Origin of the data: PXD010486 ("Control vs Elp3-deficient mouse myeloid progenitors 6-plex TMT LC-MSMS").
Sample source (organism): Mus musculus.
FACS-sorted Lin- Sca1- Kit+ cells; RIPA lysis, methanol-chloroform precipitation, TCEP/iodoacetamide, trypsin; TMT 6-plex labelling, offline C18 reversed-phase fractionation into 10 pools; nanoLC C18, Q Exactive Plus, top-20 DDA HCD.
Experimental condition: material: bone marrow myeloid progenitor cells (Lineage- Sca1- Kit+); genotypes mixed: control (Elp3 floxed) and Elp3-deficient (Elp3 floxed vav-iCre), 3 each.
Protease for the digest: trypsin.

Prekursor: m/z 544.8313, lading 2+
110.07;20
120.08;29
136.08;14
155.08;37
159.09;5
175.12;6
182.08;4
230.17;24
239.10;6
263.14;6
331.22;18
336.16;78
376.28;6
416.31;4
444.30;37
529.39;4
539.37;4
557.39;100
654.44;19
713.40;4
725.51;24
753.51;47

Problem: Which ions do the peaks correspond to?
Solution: 182.08 y1 +Y, 239.10 y2 +G, 336.16 y3 +P, 331.22 b1 +[TMT6plex]-T, 444.30 b2 +L, 557.39 b3 +L, 654.44 b4 +P, 753.51 b5 +V, 539.37 b3-H2O, 416.31 a2, 529.39 a3, 725.51 a5, 155.08 internal PG, 136.08 immonium Y, 230.17 intact tag

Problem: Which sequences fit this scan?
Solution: [TMT6plex]-TLLPVPGY [very high, 99%]